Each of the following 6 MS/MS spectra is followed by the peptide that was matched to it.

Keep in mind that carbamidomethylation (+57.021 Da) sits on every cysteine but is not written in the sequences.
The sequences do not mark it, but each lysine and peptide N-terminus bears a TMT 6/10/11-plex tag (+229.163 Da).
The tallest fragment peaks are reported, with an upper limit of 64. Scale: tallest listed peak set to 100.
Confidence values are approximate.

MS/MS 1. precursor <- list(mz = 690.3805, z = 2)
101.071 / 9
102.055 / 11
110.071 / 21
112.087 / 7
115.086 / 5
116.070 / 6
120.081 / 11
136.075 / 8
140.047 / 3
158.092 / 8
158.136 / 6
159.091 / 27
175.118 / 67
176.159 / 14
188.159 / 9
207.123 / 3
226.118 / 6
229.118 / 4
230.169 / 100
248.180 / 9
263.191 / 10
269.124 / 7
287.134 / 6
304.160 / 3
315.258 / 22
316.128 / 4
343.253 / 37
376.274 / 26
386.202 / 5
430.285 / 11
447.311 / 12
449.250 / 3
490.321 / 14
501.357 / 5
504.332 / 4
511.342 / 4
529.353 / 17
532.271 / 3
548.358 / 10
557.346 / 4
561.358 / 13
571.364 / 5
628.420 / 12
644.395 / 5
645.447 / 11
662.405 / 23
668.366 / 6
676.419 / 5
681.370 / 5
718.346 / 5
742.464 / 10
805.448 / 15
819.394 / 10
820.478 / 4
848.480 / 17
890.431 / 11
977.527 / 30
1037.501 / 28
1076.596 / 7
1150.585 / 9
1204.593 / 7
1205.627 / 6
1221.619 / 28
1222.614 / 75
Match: LFATWEVER
P(correct): 99%
Alternative assignments: n/a
Assignments:
101.071 / 9 ?
102.055 / 11 E immonium
110.071 / 21 ?
112.087 / 7 R-NH3 immonium
115.086 / 5 ?
116.070 / 6 ?
120.081 / 11 F immonium
136.075 / 8 ?
140.047 / 3 ?
158.092 / 8 y1-NH3
158.136 / 6 ?
159.091 / 27 W immonium
175.118 / 67 y1
176.159 / 14 ?
188.159 / 9 ?
207.123 / 3 ?
226.118 / 6 ?
229.118 / 4 internal EV
230.169 / 100 intact tag
248.180 / 9 ?
263.191 / 10 ?
269.124 / 7 ?
287.134 / 6 y2-NH3
304.160 / 3 y2
315.258 / 22 a1
316.128 / 4 internal WE
343.253 / 37 b1
376.274 / 26 ?
386.202 / 5 y3-NH3
430.285 / 11 ?
447.311 / 12 ?
449.250 / 3 ?
490.321 / 14 b2
501.357 / 5 ?
504.332 / 4 ?
511.342 / 4 ?
529.353 / 17 ?
532.271 / 3 y4
548.358 / 10 ?
557.346 / 4 ?
561.358 / 13 b3
571.364 / 5 ?
628.420 / 12 ?
644.395 / 5 b4-H2O
645.447 / 11 ?
662.405 / 23 b4
668.366 / 6 ?
676.419 / 5 ?
681.370 / 5 prec-H2O 2+
718.346 / 5 y5
742.464 / 10 ?
805.448 / 15 ?
819.394 / 10 y6
820.478 / 4 ?
848.480 / 17 b5
890.431 / 11 y7
977.527 / 30 b6
1037.501 / 28 y8
1076.596 / 7 b7
1150.585 / 9 ?
1204.593 / 7 ?
1205.627 / 6 b8
1221.619 / 28 ?
1222.614 / 75 ?

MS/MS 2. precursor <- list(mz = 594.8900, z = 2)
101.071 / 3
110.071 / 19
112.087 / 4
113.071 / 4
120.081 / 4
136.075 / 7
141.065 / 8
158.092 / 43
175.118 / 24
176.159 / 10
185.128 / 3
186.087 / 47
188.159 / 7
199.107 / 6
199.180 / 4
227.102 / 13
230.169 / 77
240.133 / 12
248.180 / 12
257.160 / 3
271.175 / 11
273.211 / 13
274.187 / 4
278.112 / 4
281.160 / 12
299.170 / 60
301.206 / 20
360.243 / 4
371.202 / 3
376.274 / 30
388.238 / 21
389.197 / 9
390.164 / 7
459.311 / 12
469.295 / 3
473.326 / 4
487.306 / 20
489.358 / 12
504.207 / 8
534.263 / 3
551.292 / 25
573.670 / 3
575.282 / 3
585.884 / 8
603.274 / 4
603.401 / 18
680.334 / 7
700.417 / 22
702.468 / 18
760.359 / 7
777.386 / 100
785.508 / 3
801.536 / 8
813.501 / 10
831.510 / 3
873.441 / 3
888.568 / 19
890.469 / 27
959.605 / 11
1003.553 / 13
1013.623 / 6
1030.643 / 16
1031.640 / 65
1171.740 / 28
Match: ASVVNLK
P(correct): 99%
Alternative assignments: n/a
Assignments:
101.071 / 3 ?
110.071 / 19 ?
112.087 / 4 ?
113.071 / 4 ?
120.081 / 4 ?
136.075 / 7 ?
141.065 / 8 ?
158.092 / 43 ?
175.118 / 24 ?
176.159 / 10 ?
185.128 / 3 ?
186.087 / 47 ?
188.159 / 7 ?
199.107 / 6 ?
199.180 / 4 ?
227.102 / 13 ?
230.169 / 77 intact tag
240.133 / 12 ?
248.180 / 12 ?
257.160 / 3 ?
271.175 / 11 ?
273.211 / 13 a1
274.187 / 4 ?
278.112 / 4 ?
281.160 / 12 ?
299.170 / 60 ?
301.206 / 20 b1
360.243 / 4 a2
371.202 / 3 ?
376.274 / 30 y1
388.238 / 21 b2
389.197 / 9 ?
390.164 / 7 ?
459.311 / 12 a3
469.295 / 3 b3-H2O
473.326 / 4 ?
487.306 / 20 b3
489.358 / 12 y2
504.207 / 8 ?
534.263 / 3 ?
551.292 / 25 ?
573.670 / 3 ?
575.282 / 3 ?
585.884 / 8 prec-H2O 2+
603.274 / 4 ?
603.401 / 18 y3
680.334 / 7 ?
700.417 / 22 b5
702.468 / 18 y4
760.359 / 7 ?
777.386 / 100 ?
785.508 / 3 a6
801.536 / 8 y5
813.501 / 10 b6
831.510 / 3 ?
873.441 / 3 ?
888.568 / 19 y6
890.469 / 27 ?
959.605 / 11 ?
1003.553 / 13 ?
1013.623 / 6 ?
1030.643 / 16 ?
1031.640 / 65 ?
1171.740 / 28 ?

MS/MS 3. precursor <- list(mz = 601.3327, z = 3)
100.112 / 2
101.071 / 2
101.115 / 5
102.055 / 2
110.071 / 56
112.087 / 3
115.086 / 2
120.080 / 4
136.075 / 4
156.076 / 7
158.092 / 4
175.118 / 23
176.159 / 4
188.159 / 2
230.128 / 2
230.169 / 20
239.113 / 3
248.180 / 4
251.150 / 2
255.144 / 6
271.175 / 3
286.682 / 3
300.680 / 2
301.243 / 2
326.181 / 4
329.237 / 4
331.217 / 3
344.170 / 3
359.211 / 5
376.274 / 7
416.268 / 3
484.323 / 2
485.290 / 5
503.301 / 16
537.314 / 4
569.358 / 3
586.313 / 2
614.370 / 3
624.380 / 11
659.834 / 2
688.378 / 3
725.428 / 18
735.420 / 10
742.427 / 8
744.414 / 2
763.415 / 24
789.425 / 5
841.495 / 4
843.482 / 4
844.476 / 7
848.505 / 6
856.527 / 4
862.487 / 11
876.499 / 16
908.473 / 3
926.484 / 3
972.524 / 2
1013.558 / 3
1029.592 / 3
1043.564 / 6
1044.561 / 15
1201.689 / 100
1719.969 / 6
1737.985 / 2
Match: VSSPYLHTGM(+15.99)VLPR
P(correct): 99%
Alternative assignments: n/a
Assignments:
100.112 / 2 ?
101.071 / 2 ?
101.115 / 5 ?
102.055 / 2 ?
110.071 / 56 H immonium
112.087 / 3 R-NH3 immonium
115.086 / 2 ?
120.080 / 4 ?
136.075 / 4 Y immonium
156.076 / 7 ?
158.092 / 4 y1-NH3
175.118 / 23 y1
176.159 / 4 ?
188.159 / 2 ?
230.128 / 2 ?
230.169 / 20 intact tag
239.113 / 3 ?
248.180 / 4 ?
251.150 / 2 ?
255.144 / 6 y2-NH3
271.175 / 3 ?
286.682 / 3 ?
300.680 / 2 ?
301.243 / 2 a1
326.181 / 4 ?
329.237 / 4 b1
331.217 / 3 ?
344.170 / 3 ?
359.211 / 5 ?
376.274 / 7 ?
416.268 / 3 b2
484.323 / 2 y4
485.290 / 5 b3-H2O
503.301 / 16 b3
537.314 / 4 ?
569.358 / 3 ?
586.313 / 2 b9 2+
614.370 / 3 ?
624.380 / 11 y6-CH4SO
659.834 / 2 b10 2+
688.378 / 3 y6
725.428 / 18 y7-CH4SO
735.420 / 10 a5
742.427 / 8 ?
744.414 / 2 ?
763.415 / 24 b5
789.425 / 5 y7
841.495 / 4 ?
843.482 / 4 ?
844.476 / 7 ?
848.505 / 6 a6
856.527 / 4 ?
862.487 / 11 y8-CH4SO
876.499 / 16 b6
908.473 / 3 y8-H2O
926.484 / 3 y8
972.524 / 2 ?
1013.558 / 3 b7
1029.592 / 3 ?
1043.564 / 6 ?
1044.561 / 15 ?
1201.689 / 100 ?
1719.969 / 6 ?
1737.985 / 2 ?

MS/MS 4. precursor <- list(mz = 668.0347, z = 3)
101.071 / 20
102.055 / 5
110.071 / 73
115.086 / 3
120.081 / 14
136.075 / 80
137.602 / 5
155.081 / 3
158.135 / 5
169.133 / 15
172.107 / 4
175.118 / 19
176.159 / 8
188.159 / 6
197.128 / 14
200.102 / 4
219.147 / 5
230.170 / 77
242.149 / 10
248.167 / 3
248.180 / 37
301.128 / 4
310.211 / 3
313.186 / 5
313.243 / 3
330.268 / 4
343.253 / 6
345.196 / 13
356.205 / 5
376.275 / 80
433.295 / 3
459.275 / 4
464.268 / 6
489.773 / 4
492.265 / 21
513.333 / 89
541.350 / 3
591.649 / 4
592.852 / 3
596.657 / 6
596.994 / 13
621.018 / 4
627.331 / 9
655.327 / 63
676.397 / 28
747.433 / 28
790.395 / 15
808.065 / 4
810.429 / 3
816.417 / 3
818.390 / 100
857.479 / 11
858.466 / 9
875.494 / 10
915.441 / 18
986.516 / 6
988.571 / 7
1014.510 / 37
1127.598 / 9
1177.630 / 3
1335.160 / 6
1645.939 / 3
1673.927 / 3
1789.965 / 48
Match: DFYYPVIQAYHK
P(correct): 99%
Alternative assignments: n/a
Assignments:
101.071 / 20 Q immonium
102.055 / 5 ?
110.071 / 73 H immonium
115.086 / 3 ?
120.081 / 14 F immonium
136.075 / 80 Y immonium
137.602 / 5 ?
155.081 / 3 ?
158.135 / 5 ?
169.133 / 15 internal PV-CO
172.107 / 4 internal QA-CO
175.118 / 19 ?
176.159 / 8 ?
188.159 / 6 ?
197.128 / 14 internal PV
200.102 / 4 internal QA
219.147 / 5 ?
230.170 / 77 intact tag
242.149 / 10 internal IQ
248.167 / 3 ?
248.180 / 37 ?
301.128 / 4 internal YH
310.211 / 3 internal PVI
313.186 / 5 internal IQA
313.243 / 3 ?
330.268 / 4 ?
343.253 / 6 ?
345.196 / 13 b1
356.205 / 5 ?
376.275 / 80 y1
433.295 / 3 ?
459.275 / 4 ?
464.268 / 6 a2
489.773 / 4 ?
492.265 / 21 b2
513.333 / 89 y2
541.350 / 3 ?
591.649 / 4 ?
592.852 / 3 y8 2+
596.657 / 6 ?
596.994 / 13 ?
621.018 / 4 ?
627.331 / 9 a3
655.327 / 63 b3
676.397 / 28 y3
747.433 / 28 y4
790.395 / 15 a4
808.065 / 4 ?
810.429 / 3 ?
816.417 / 3 ?
818.390 / 100 b4
857.479 / 11 ?
858.466 / 9 y5-NH3
875.494 / 10 y5
915.441 / 18 b5
986.516 / 6 a6
988.571 / 7 y6
1014.510 / 37 b6
1127.598 / 9 b7
1177.630 / 3 ?
1335.160 / 6 ?
1645.939 / 3 ?
1673.927 / 3 ?
1789.965 / 48 ?

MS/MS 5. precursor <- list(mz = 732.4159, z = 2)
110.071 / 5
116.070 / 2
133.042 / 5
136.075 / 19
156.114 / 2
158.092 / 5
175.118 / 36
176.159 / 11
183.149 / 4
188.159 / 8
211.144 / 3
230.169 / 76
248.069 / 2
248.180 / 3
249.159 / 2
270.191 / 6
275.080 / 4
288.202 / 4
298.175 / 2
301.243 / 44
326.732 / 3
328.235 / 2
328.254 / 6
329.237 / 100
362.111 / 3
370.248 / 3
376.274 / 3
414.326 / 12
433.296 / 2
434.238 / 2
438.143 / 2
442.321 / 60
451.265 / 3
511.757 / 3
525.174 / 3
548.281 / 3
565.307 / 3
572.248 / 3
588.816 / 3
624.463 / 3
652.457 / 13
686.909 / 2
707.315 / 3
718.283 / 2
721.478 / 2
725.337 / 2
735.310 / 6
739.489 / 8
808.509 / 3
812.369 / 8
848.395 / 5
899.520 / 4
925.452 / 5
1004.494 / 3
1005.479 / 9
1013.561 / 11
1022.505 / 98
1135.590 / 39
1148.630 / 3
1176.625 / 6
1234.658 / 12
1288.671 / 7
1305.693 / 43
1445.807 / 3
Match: VIPLSCNYIR
P(correct): 99%
Alternative assignments: n/a
Assignments:
110.071 / 5 ?
116.070 / 2 ?
133.042 / 5 C(cam) immonium
136.075 / 19 Y immonium
156.114 / 2 ?
158.092 / 5 y1-NH3
175.118 / 36 y1
176.159 / 11 ?
183.149 / 4 internal IP-CO
188.159 / 8 ?
211.144 / 3 internal IP
230.169 / 76 intact tag
248.069 / 2 internal SC
248.180 / 3 ?
249.159 / 2 ?
270.191 / 6 y2-H2O
275.080 / 4 internal CN
288.202 / 4 y2
298.175 / 2 internal PLS
301.243 / 44 a1
326.732 / 3 ?
328.235 / 2 ?
328.254 / 6 ?
329.237 / 100 b1
362.111 / 3 internal SCN
370.248 / 3 ?
376.274 / 3 ?
414.326 / 12 a2
433.296 / 2 ?
434.238 / 2 y3-NH3
438.143 / 2 internal CNY
442.321 / 60 b2
451.265 / 3 y3
511.757 / 3 y8 2+
525.174 / 3 internal SCNY
548.281 / 3 y4-NH3
565.307 / 3 y4
572.248 / 3 internal PLSCN
588.816 / 3 ?
624.463 / 3 a4
652.457 / 13 b4
686.909 / 2 ?
707.315 / 3 ?
718.283 / 2 ?
721.478 / 2 b5-H2O
725.337 / 2 y5
735.310 / 6 internal PLSCNY
739.489 / 8 b5
808.509 / 3 ?
812.369 / 8 y6
848.395 / 5 ?
899.520 / 4 b6
925.452 / 5 y7
1004.494 / 3 y8-H2O
1005.479 / 9 y8-NH3
1013.561 / 11 b7
1022.505 / 98 y8
1135.590 / 39 y9
1148.630 / 3 a8
1176.625 / 6 b8
1234.658 / 12 ?
1288.671 / 7 ?
1305.693 / 43 ?
1445.807 / 3 ?

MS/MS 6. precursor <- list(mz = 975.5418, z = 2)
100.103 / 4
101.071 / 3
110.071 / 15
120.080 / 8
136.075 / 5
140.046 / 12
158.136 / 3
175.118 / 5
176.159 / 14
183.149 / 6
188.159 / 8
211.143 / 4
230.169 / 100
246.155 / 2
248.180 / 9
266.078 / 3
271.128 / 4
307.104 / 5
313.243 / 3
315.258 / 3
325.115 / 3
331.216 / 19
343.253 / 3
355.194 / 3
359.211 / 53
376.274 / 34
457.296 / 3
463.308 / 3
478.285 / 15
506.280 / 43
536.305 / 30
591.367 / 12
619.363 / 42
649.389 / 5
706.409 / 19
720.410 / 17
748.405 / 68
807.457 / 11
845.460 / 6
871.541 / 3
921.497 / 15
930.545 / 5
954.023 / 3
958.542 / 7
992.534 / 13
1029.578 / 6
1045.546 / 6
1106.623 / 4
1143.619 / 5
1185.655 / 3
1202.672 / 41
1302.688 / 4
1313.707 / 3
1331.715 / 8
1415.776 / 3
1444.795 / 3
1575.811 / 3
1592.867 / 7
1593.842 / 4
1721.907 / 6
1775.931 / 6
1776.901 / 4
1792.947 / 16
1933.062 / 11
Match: EFLEPLANTGLCK
P(correct): 99%
Alternative assignments: n/a
Assignments:
100.103 / 4 ?
101.071 / 3 ?
110.071 / 15 ?
120.080 / 8 F immonium
136.075 / 5 ?
140.046 / 12 ?
158.136 / 3 ?
175.118 / 5 ?
176.159 / 14 ?
183.149 / 6 internal PL-CO
188.159 / 8 ?
211.143 / 4 internal PL
230.169 / 100 intact tag
246.155 / 2 ?
248.180 / 9 ?
266.078 / 3 ?
271.128 / 4 ?
307.104 / 5 ?
313.243 / 3 ?
315.258 / 3 ?
325.115 / 3 ?
331.216 / 19 a1
343.253 / 3 ?
355.194 / 3 ?
359.211 / 53 b1
376.274 / 34 y1
457.296 / 3 ?
463.308 / 3 ?
478.285 / 15 a2
506.280 / 43 b2
536.305 / 30 y2
591.367 / 12 a3
619.363 / 42 b3
649.389 / 5 y3
706.409 / 19 y4
720.410 / 17 a4
748.405 / 68 b4
807.457 / 11 y5
845.460 / 6 b5
871.541 / 3 ?
921.497 / 15 y6
930.545 / 5 a6
954.023 / 3 ?
958.542 / 7 b6
992.534 / 13 y7
1029.578 / 6 b7
1045.546 / 6 ?
1106.623 / 4 ?
1143.619 / 5 b8
1185.655 / 3 y9-NH3
1202.672 / 41 y9
1302.688 / 4 ?
1313.707 / 3 y10-H2O
1331.715 / 8 y10
1415.776 / 3 ?
1444.795 / 3 y11
1575.811 / 3 ?
1592.867 / 7 ?
1593.842 / 4 ?
1721.907 / 6 ?
1775.931 / 6 ?
1776.901 / 4 ?
1792.947 / 16 ?
1933.062 / 11 ?

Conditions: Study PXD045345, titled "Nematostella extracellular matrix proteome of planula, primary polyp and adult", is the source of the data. Organism of origin: Nematostella vectensis. Digestion: trypsin. Data acquired on Q Exactive.